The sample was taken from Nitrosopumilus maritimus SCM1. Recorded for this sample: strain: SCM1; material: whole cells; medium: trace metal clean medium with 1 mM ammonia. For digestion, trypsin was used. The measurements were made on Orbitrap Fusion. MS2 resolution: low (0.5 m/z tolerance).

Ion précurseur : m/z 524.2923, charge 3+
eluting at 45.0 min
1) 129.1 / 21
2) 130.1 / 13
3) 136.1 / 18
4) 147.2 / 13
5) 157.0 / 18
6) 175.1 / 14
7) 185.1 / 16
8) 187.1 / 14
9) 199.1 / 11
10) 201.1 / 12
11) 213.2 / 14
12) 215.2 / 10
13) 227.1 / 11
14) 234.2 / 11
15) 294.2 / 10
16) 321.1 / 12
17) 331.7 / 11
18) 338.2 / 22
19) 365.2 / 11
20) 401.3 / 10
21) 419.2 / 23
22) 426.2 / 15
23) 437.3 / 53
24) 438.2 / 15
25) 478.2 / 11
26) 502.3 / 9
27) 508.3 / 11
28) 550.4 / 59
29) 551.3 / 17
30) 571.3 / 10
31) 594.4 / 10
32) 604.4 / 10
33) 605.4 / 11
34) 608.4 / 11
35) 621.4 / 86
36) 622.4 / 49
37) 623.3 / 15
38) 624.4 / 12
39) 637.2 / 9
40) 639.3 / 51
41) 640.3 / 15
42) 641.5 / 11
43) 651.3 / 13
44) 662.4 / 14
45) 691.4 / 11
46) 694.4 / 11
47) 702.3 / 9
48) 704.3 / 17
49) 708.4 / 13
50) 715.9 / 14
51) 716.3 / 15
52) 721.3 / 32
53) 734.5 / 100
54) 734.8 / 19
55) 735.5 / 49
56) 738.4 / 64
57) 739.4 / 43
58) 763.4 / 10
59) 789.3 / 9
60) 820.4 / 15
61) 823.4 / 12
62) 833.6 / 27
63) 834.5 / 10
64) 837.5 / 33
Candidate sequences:
#1 NPTPDNVVLALVYR (0.99)
Molecular formula: C71H115N19O21; Theoretical neutral mass: 1569.8515 Da; Mass error: +2.3 ppm; Share of listed intensity explained: 47%; Backbone bonds with an ion: 8 of 13; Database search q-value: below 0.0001; Species: Nitrosopumilus maritimus; Precursor neutral mass: 1569.855 Da; Residues whose order the peaks leave open: N1-N6
Fragment ions: 136.1 (immonium Y), 175.1 (y1), 338.2 (y2), 419.2 (b8^2 or y3-H2O), 437.3 (y3), 438.2 (y3+i), 508.3 (b5-NH3), 550.4 (y4), 551.3 (y4+i), 604.4 (y5-NH3), 621.4 (y5), 639.3 (b6), 640.3 (b6+i), 734.5 (y6), 738.4 (b7), 833.6 (y7), 834.5 (y7+i), 837.5 (b8)